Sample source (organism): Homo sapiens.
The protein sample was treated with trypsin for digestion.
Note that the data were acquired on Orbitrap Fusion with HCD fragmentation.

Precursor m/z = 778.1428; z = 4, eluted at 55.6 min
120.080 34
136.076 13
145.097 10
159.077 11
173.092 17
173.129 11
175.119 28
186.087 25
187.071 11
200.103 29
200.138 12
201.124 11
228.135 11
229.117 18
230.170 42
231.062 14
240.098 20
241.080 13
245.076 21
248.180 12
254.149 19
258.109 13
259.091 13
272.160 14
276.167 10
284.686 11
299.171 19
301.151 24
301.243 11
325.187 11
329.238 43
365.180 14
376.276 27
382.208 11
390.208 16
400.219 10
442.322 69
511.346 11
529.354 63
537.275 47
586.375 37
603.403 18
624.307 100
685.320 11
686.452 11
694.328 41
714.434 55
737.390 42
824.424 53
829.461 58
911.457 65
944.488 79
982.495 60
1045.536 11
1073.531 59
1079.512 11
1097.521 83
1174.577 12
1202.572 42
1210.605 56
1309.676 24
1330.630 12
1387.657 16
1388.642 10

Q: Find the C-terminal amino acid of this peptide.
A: That is arginine (R).

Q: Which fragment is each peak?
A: 175.12 (y(1) +R), 276.17 (y(2) +T), 390.21 (y(3) +N), 537.28 (y(4) +F), 624.31 (y(5) +S), 737.39 (y(6) +L), 824.42 (y(7) +S), 911.46 (y(8) +S), 982.50 (y(9) +A), 1097.52 (y(10) +D), 1210.61 (y(11) +L), 1309.68 (y(12) +V), 329.24 (b(1) +(tmt)-V), 442.32 (b(2) +L), 529.35 (b(3) +S), 586.38 (b(4) +G), 714.43 (b(5) +Q), 829.46 (b(6) +D), 944.49 (b(7) +D), 1073.53 (b(8) +E), 1202.57 (b(9) +E), 1330.63 (b(10) +Q), 1387.66 (b(11) +G), 1079.51 (y(10)-H2O), 511.35 (b(3)-H2O), 301.24 (a(1)), 1045.54 (a(8)), 1174.58 (a(9)), 145.10 (int(TA-CO)), 159.08 (int(AS)), 173.09 (int(TA)), 173.13 (int(LS-CO)), 186.09 (int(GQ)), 187.07 (int(DA)), 200.10 (int(AQ)), 200.14 (int(QV-CO)), 201.12 (int(LS)), 228.14 (int(QV)), 229.12 (int(LD)), 231.06 (int(DD)), 240.10 (int(EQ-H2O)), 241.08 (int(EE-H2O)), 245.08 (int(DE)), 254.15 (int(GLT-H2O)), 258.11 (int(EQ)), 259.09 (int(EE)), 272.16 (int(GLT)), 299.17 (int(QGL)), 301.15 (int(TAQ)), 400.22 (int(QGLT)), 120.08 (imm. F), 230.17 (intact tag)

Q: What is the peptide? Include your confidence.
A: (tmt)-VLSGQDDEEQGLTAQVLDASSLSFNTR
Confidence: very high

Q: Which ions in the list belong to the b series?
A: b1, b2, b3, b4, b5, b6, b7, b8, b9, b10 and b11.

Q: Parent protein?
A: Vesicle transport protein SFT2A (SFT2D1, Q8WV19), residues 7 to 33.

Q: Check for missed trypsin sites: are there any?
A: The peptide contains none.

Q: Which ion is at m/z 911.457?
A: The signal at m/z 911.457 corresponds to y(8), namely the last 8 residues (SSLSFNTR), charge 1+.